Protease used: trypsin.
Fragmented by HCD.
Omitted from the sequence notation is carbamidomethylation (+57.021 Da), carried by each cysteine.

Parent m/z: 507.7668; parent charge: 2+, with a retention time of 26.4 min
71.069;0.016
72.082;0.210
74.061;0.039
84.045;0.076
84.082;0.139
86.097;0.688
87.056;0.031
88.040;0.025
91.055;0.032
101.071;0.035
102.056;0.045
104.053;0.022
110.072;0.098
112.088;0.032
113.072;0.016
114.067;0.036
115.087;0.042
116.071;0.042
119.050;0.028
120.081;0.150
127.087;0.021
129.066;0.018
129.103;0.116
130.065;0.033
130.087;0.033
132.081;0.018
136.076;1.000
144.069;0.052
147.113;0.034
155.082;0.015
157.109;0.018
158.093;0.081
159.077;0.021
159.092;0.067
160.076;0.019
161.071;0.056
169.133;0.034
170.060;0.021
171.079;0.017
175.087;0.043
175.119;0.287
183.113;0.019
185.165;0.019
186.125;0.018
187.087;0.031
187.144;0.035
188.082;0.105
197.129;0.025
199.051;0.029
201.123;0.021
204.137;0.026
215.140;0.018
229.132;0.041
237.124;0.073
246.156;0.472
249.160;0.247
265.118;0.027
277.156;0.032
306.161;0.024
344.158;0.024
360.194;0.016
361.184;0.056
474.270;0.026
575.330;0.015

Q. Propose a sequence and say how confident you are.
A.
#1 YLTYLN[Deamidated]AR (prob. 0.98)

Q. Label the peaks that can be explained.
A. 175.119 is y1 | 246.156 is y2 | 361.184 is y3 | 474.270 is y4 | 277.156 is b2 | 157.109 is y1-H2O | 158.093 is y1-NH3 | 229.132 is y2-NH3 | 344.158 is y3-NH3 | 360.194 is b3-H2O | 249.160 is a2 | 187.144 is internal LT-CO | 197.129 is internal LT-H2O | 215.140 is internal LT | 237.124 is internal TY-CO | 265.118 is internal TY | 74.061 is immonium T | 86.097 is immonium L/I | 112.088 is immonium R-NH3 | 136.076 is immonium Y